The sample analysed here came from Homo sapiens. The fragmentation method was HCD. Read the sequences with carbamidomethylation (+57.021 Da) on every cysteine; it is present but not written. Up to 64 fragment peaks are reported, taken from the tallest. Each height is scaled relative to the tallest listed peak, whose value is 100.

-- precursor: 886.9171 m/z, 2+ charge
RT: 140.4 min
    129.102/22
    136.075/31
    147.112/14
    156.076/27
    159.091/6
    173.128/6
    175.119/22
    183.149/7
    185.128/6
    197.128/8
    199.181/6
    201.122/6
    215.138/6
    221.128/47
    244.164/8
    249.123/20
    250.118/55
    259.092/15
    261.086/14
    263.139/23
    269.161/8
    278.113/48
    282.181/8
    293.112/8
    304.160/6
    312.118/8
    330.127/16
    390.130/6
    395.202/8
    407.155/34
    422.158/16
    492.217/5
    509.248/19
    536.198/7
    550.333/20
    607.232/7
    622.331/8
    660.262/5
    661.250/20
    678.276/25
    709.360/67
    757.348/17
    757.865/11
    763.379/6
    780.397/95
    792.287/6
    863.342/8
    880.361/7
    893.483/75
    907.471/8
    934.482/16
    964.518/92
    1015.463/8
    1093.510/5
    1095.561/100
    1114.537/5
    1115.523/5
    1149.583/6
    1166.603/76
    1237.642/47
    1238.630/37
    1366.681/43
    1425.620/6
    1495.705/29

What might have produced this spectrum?
NYEEAAMAIASLNGYR
Reliability: very high
Close rivals: n/a

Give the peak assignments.
136.075 immonium Y, 173.128 int. SL-CO, 175.119 y1, 185.128 int. AI, 201.122 int. SL, 250.118 a2, 259.092 int. EE, 261.086 b2-NH3, 278.113 b2, 293.112 int. YE, 312.118 int. EEA-H2O, 330.127 int. EEA, 390.130 b3-NH3, 395.202 y3, 407.155 b3, 422.158 int. YEE, 492.217 y4-NH3, 509.248 y4, 536.198 b4, 607.232 b5, 622.331 y5, 660.262 b6-H2O, 661.250 b6-NH3, 678.276 b6, 709.360 y6, 763.379 y7-NH3, 780.397 y7, 792.287 b7-NH3, 880.361 b8, 893.483 y8, 964.518 y9, 1095.561 y10, 1149.583 y11-NH3, 1166.603 y11, 1237.642 y12, 1366.681 y13, 1495.705 y14

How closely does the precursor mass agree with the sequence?
Calculation gives m/z 886.9172, hence an error of -0.2 ppm.

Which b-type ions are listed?
b2, b3, b4, b5, b6 and b8.

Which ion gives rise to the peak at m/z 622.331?
The ion y5 accounts for m/z 622.331: the last 5 residues (LNGYR), charge 1+.